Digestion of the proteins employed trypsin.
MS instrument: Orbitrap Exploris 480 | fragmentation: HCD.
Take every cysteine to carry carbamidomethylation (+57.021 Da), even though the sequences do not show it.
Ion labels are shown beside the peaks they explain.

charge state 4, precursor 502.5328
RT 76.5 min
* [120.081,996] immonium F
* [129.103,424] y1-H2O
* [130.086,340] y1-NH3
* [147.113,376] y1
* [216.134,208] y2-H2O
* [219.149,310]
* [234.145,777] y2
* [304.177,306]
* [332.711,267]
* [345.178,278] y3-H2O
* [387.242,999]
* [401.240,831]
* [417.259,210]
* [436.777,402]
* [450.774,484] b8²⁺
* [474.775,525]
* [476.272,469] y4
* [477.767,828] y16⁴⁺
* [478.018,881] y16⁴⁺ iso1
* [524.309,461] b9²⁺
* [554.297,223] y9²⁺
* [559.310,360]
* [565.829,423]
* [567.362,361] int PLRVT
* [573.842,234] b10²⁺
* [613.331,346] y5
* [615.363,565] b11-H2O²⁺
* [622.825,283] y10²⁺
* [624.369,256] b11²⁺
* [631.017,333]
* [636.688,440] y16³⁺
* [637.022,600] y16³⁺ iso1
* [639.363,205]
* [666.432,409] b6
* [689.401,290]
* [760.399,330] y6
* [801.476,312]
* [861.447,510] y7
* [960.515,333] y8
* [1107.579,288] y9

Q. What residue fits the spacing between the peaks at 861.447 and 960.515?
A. Delta = 99.068; match: valine (V) (residue mass 99.068).

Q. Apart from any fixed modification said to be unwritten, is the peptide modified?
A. Negative.

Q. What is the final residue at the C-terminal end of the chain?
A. Lysine, symbol K.

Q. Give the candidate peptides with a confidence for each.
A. VPLRVTPHFVTFHLESK - confident, 99%